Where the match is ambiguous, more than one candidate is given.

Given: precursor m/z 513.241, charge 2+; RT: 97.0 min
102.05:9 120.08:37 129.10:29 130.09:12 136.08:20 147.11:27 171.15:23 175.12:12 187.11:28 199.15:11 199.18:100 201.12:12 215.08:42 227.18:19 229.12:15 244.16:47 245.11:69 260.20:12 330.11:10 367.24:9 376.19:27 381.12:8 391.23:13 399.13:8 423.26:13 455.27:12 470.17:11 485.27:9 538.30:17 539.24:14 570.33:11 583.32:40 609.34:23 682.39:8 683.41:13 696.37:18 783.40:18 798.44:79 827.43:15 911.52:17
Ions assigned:
y2: 244.16
a2: 215.08
immonium F: 120.08
y1-H2O: 129.10
y1: 147.11
y5: 609.34
y6: 696.37
y7: 783.40
y4: 538.30
y3: 391.23
y1-NH3: 130.09
b5-H2O: 470.17
b3: 330.11
b4-H2O: 399.13
Peptide call: C[+39.9949]VSSAFFPK
Match confidence: moderate

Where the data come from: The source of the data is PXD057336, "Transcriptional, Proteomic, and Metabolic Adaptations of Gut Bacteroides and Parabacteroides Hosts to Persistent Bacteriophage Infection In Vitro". Cleaved with trypsin. Peptides were fragmented with HCD and the spectra were recorded on Orbitrap Exploris 480.